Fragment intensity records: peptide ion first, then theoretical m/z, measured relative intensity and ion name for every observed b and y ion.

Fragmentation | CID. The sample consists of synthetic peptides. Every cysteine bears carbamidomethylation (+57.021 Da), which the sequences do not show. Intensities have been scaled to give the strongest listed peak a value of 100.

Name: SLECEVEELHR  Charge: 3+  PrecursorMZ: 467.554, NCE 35
156.593	1	y2++
175.119	1	y1
201.123	9	b2
213.135	1	y3++
277.656	1	y4++
312.178	1	y2
330.166	1	b3
342.177	1	y5++
391.711	1	y6++
425.262	1	y3
456.233	2	y7++
490.197	1	b4
536.248	15	y8++
554.305	1	y4
600.769	100	y9++
613.772	1	b10++
619.239	1	b5
657.311	2	y10++
683.347	1	y5
718.308	1	b6
782.416	1	y6
847.350	1	b7
911.458	1	y7
976.393	1	b8
1071.489	1	y8
1089.477	1	b9

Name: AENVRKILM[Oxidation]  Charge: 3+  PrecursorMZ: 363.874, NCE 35
166.053	3	y1
201.087	9	b2
279.137	1	y2
285.653	1	b5++
315.130	1	b3
338.712	1	y5++
349.701	1	b6++
388.247	3	y6++
392.221	1	y3
406.243	1	b7++
414.198	1	b4
445.268	100	y7++
462.785	3	b8++
509.789	58	y8++
520.316	1	y4
570.299	1	b5
676.417	1	y5
698.394	1	b6
775.486	1	y6
811.478	1	b7

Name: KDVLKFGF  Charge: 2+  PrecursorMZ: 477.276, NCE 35
166.086	8	y1
223.108	10	y2
244.129	11	b2
292.692	1	b5++
306.181	1	y5++
343.198	9	b3
355.715	1	y6++
366.226	3	b6++
370.176	10	y3
413.229	1	y7++
456.282	15	b4
498.271	25	y4
584.377	17	b5
611.355	34	y5
710.424	46	y6
731.445	7	b6
788.466	5	b7
825.451	100	y7

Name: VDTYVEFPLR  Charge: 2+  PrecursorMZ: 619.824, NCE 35
175.119	1	y1
215.103	7	b2
288.203	2	y2
316.150	9	b3
331.187	1	y5++
380.721	1	y6++
385.256	49	y3
462.253	5	y7++
479.214	22	b4
512.777	17	y8++
532.324	74	y4
570.290	1	y9++
578.282	47	b5
661.367	100	y5
707.325	41	b6
760.435	71	y6
854.393	28	b7
923.499	21	y7
951.446	1	b8
1024.546	22	y8
1064.530	5	b9
1139.573	3	y9

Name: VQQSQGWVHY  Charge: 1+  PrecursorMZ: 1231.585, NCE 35
356.193	1	b3
418.208	4	y3
443.225	1	b4
571.283	2	b5
604.288	7	y4
628.305	3	b6
661.309	20	y5
789.368	4	y6
814.384	16	b7
876.400	17	y7
913.453	32	b8
1004.458	10	y8
1050.512	100	b9
1132.517	1	y9

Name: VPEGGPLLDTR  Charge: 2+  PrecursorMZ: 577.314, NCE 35
175.119	1	y1
197.128	2	b2
276.167	49	y2
309.184	1	y5++
326.171	2	b3
357.711	1	y6++
383.193	1	b4
386.222	1	y7++
391.194	5	y3
414.732	1	y8++
440.214	3	b5
479.254	1	y9++
504.278	4	y4
527.780	100	y10++
537.267	1	b6
617.362	1	y5
650.351	1	b7
714.414	10	y6
763.435	2	b8
771.436	5	y7
828.457	18	y8
878.462	59	b9
957.500	14	y9
979.509	1	b10
1054.553	2	y10

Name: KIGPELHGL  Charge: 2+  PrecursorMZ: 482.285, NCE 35
189.123	8	y2
242.186	9	b2
299.208	3	b3
326.182	20	y3
333.184	4	y6++
361.695	1	y7++
388.227	60	b7++
396.261	1	b4
416.737	50	b8++
418.237	5	y8++
439.266	14	y4
525.303	13	b5
568.309	1	y5
638.387	22	b6
665.362	11	y6
722.383	100	y7
775.446	18	b7
832.468	1	b8
835.467	57	y8

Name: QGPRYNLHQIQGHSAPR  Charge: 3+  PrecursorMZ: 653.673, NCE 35
186.087	1	b2
215.624	1	y4++
220.124	1	b4++
272.172	10	y2
283.140	1	b3
284.154	4	y5++
312.664	3	y6++
343.209	7	y3
376.694	3	y7++
415.219	6	b7++
430.241	26	y4
433.236	3	y8++
439.241	3	b4
483.749	39	b8++
497.265	14	y9++
547.778	100	b9++
565.794	17	y10++
567.300	24	y5
602.305	4	b5
604.320	55	b10++
622.336	40	y11++
624.321	50	y6
668.349	17	b11++
679.358	2	y12++
696.860	10	b12++
716.347	3	b6
752.380	65	y7
765.390	11	b13++
829.432	24	b7
865.464	51	y8
887.466	3	y15++
892.951	4	b16++
966.490	19	b8
993.522	24	y9
1094.549	4	b9
1130.581	2	y10
1207.633	1	b10
1392.713	1	b12

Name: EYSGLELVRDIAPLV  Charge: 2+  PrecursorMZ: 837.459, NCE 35
293.113	1	b2
328.223	36	y3
380.145	1	b3
392.240	1	y7++
399.260	13	y4
437.167	1	b4
498.316	1	y9++
512.344	1	y5
524.277	1	b9++
550.251	1	b5
581.791	1	b10++
619.379	1	y11++
627.371	1	y6
638.333	1	b11++
647.890	1	y12++
673.851	5	b12++
679.293	1	b6
691.406	1	y13++
722.378	11	b13++
778.920	17	b14++
783.472	10	y7
792.377	3	b7
882.541	4	y8
891.446	4	b8
995.625	3	y9
1047.547	3	b9
1124.667	2	y10
1162.574	1	b10
1237.751	1	y11
1275.658	28	b11
1294.773	1	y12
1346.695	100	b12
1381.805	1	y13
1443.748	1	b13
1556.832	1	b14

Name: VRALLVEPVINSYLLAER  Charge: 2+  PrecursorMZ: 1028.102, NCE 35
304.162	1	y2
327.214	1	b3
375.199	1	y3
440.298	3	b4
488.283	2	y4
489.311	1	b9++
545.853	1	b10++
553.382	8	b5
589.332	1	y10++
601.367	3	y5
637.859	3	y11++
646.390	2	b12++
652.450	12	b6
702.380	1	y12++
764.430	6	y6
781.493	66	b7
784.464	1	b14++
808.456	1	y14++
851.462	6	y7
864.998	1	y15++
876.525	1	b16++
878.546	1	b8
900.517	1	y16++
941.046	1	b17++
965.505	8	y8
977.614	8	b9
978.568	8	y17++
1078.589	6	y9
1090.698	7	b10
1177.658	3	y10
1204.741	5	b11
1274.710	100	y11
1291.773	3	b12
1403.753	23	y12
1454.837	5	b13
1502.821	16	y13
1567.921	5	b14
1615.905	7	y14
1681.005	5	b15
1728.990	3	y15
1752.042	2	b16
1800.027	10	y16
1881.084	14	b17

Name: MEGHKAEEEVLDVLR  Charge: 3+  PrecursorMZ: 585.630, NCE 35
175.119	1	y1
228.089	1	b4++
251.653	1	y4++
261.090	12	b2
288.203	6	y2
292.136	1	b5++
318.112	2	b3
327.655	1	b6++
357.729	4	y6++
387.271	25	y3
392.176	4	b7++
422.250	1	y7++
455.171	6	b4
456.698	10	b8++
502.298	70	y4
521.219	43	b9++
551.293	1	y9++
570.753	100	b10++
615.382	93	y5
627.295	45	b11++
650.859	8	y11++
654.303	3	b6
684.809	26	b12++
714.451	29	y6
719.388	7	y12++
734.343	7	b13++
747.899	96	y13++
783.345	7	b7
790.885	6	b14++
812.420	32	y14++
843.493	11	y7
912.388	5	b8
972.536	3	y8
1041.431	5	b9
1101.579	1	y9
1140.499	4	b10
1172.616	2	y10
1253.583	1	b11
1300.711	1	y11

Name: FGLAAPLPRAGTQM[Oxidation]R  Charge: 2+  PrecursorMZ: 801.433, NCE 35
318.181	24	b3
322.154	2	y2
389.218	27	b4
418.214	3	y7++
450.213	2	y3
460.255	58	b5
462.277	7	b9++
466.740	19	y8++
497.795	10	b10++
523.282	4	y9++
551.261	7	y4
557.308	12	b6
571.809	48	y10++
607.327	38	y11++
608.282	16	y5
640.859	2	b13++
642.846	33	y12++
670.392	42	b7
679.319	27	y6
699.388	29	y13++
714.377	2	b14++
727.898	100	y14++
767.445	4	b8
835.420	2	y7
923.546	50	b9
932.473	18	y8
994.583	23	b10
1045.557	5	y9
1051.605	14	b11
1142.610	16	y10
1152.652	12	b12
1213.647	2	y11
1280.711	31	b13
1284.684	1	y12
1427.746	57	b14

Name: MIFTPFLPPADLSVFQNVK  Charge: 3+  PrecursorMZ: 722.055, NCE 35
245.132	3	b2
246.181	1	y2
318.179	3	y5++
360.224	11	y3
392.200	3	b3
411.229	3	y7++
467.771	8	y8++
488.283	23	y4
493.248	7	b4
525.285	7	y9++
590.301	14	b5
609.330	11	y11++
635.351	100	y5
657.856	55	y12++
714.398	6	y13++
734.420	37	y6
737.369	5	b6
787.932	4	y14++
821.452	47	y7
850.453	12	b7
934.536	7	y8
947.506	7	b8
960.517	14	y17++
1017.059	3	y18++
1044.559	1	b9
1049.563	8	y9
1115.596	1	b10
1120.600	1	y10
1217.652	3	y11
1230.623	2	b11
1314.705	2	y12
1343.707	1	b12

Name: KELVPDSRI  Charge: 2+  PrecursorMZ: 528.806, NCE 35
258.145	15	b2
284.179	1	b5++
288.203	1	y2
294.161	3	y5++
371.229	6	b3
375.235	81	y3
385.208	2	b7++
400.237	3	y7++
463.259	24	b8++
464.759	7	y8++
470.297	42	b4
490.262	10	y4
567.350	3	b5
587.315	100	y5
682.377	55	b6
686.383	20	y6
769.409	1	b7
799.467	33	y7
925.510	3	b8
928.510	38	y8